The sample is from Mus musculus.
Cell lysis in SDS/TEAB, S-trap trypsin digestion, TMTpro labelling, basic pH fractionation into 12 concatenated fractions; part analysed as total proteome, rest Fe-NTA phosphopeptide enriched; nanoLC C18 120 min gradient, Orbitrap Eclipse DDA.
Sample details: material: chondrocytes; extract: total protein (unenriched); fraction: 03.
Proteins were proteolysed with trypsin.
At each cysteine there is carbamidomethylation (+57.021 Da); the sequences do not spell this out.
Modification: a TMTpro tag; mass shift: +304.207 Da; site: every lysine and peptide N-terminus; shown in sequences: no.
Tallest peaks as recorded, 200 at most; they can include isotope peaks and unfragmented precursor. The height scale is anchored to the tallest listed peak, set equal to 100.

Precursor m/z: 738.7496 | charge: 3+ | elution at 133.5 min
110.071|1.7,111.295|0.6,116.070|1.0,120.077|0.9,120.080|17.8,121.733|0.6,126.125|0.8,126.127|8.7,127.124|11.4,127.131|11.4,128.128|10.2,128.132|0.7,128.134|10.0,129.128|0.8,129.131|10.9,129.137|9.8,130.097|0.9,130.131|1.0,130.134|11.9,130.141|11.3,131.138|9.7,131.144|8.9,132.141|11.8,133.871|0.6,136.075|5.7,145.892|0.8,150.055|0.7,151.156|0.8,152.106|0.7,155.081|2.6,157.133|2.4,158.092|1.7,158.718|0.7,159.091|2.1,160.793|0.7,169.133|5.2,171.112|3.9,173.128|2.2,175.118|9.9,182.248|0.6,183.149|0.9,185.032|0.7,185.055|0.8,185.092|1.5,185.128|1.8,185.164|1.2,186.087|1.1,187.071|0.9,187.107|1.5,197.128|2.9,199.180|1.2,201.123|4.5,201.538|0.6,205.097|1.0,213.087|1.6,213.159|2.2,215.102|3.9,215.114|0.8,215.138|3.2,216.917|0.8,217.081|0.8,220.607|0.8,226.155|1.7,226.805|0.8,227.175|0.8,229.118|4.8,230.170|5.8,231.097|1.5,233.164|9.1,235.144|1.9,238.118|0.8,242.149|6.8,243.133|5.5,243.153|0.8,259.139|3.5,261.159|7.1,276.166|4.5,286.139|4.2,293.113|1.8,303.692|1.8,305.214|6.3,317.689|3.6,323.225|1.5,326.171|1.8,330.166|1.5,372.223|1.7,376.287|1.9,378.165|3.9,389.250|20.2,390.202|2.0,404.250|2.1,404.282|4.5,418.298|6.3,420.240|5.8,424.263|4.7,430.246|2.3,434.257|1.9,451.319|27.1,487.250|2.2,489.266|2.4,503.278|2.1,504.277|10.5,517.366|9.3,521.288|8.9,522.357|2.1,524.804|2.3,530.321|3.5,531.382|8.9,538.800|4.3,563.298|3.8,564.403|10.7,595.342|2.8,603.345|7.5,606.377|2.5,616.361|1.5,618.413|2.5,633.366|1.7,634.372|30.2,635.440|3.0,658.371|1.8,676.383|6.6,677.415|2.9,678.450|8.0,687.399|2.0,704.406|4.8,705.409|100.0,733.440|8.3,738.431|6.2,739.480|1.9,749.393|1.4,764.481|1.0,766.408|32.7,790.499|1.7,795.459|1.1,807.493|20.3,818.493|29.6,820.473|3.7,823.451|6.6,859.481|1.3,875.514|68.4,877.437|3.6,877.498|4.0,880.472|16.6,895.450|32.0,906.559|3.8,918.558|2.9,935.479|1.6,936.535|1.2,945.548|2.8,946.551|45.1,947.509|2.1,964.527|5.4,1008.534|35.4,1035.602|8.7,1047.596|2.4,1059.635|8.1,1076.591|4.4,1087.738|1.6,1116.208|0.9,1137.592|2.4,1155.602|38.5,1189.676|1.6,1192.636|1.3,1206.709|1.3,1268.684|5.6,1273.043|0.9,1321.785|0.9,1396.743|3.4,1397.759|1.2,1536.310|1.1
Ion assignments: 120.080 imm. F, 126.125 reporter ion, 126.127 reporter ion, 127.124 reporter ion, 127.131 reporter ion, 128.128 reporter ion, 128.132 reporter ion, 128.134 reporter ion, 129.128 reporter ion, 129.131 reporter ion, 129.137 reporter ion, 130.131 reporter ion, 130.134 reporter ion, 130.141 reporter ion, 131.138 reporter ion, 131.144 reporter ion, 132.141 reporter ion, 136.075 imm. Y, 157.133 internal LA-CO, 158.092 y1-NH3, 171.112 internal LG, 175.118 y1, 185.128 internal LA, 187.107 internal VD-CO, 197.128 internal TL-H2O, 201.123 internal DL-CO, 215.102 internal VD, 215.138 internal TL, 229.118 internal DL, 233.164 internal LF-CO, 242.149 internal ALG, 243.133 internal LE, 243.153 internal ALG isotope, 259.139 y2-NH3, 261.159 internal LF, 276.166 y2, 293.113 internal EY, 305.214 intact tag, 330.166 internal DLT, 372.223 y3-NH3, 378.165 internal YVD, 389.250 y3, 390.202 internal FLE, 420.240 b1, 487.250 y4-NH3, 503.278 b2-H2O, 504.277 y4, 521.288 b2, 603.345 y5, 606.377 a3, 616.361 b3-H2O, 634.372 b3, 677.415 a4, 687.399 b4-H2O, 705.409 b4, 766.408 y6, 790.499 a5, 818.493 b5, 875.514 b6, 877.437 y7-H2O, 895.450 y7, 918.558 a7, 946.551 b7, 1008.534 y8, 1059.635 b8, 1137.592 y9-H2O, 1155.602 y9, 1206.709 b9, 1268.684 y10, 1396.743 y12
Sequences that fit:
- DTLALGALFLEYVDLTR (prob. 99%)
Chemical formula: C96[13C]7H165N21[15N]2O30
Monoisotopic mass: 2213.2268 Da
Explained intensity: 71%
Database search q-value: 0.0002
Source protein: Protein furry homolog (Fry, E9Q8I9)
Position in protein: 1057-1073
Order taken from the database: none